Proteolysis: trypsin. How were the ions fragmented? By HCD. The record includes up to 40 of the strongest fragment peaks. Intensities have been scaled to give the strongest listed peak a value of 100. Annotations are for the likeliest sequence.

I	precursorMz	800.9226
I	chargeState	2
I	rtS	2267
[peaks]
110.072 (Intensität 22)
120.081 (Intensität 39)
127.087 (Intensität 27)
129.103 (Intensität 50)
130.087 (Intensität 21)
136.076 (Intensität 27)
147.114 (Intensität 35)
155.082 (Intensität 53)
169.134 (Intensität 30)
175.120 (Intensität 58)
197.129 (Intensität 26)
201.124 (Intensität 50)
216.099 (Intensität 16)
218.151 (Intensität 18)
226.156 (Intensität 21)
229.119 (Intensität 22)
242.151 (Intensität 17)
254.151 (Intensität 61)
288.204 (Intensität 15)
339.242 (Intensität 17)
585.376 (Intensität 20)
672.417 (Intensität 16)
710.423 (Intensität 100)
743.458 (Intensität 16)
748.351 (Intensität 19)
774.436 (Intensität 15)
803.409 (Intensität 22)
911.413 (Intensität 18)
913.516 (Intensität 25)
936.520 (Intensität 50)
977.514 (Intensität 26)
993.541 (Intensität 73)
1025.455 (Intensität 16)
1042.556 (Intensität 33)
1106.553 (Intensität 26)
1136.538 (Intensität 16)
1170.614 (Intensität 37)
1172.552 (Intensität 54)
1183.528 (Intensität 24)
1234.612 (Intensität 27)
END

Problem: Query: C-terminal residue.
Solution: Arginine (R)

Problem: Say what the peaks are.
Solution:
mz,ion
127.087,a2
155.082,b2
175.120,y1
226.156,a3
254.151,b3
288.204,y2
585.376,y5
913.516,y9-CH4SO
977.514,y9
1042.556,y10-CH4SO
1106.553,y10
1170.614,y11-CH4SO
1234.612,y11

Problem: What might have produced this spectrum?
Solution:
  GPVIQESM[Oxidation]ASPVTLR | high

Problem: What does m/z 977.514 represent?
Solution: The peak at m/z 977.514 is the ion y9, which here means the last 9 residues (SMASPVTLR), charge 1+.

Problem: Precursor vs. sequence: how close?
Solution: We calculate m/z 800.9218, so the error is +1.0 ppm.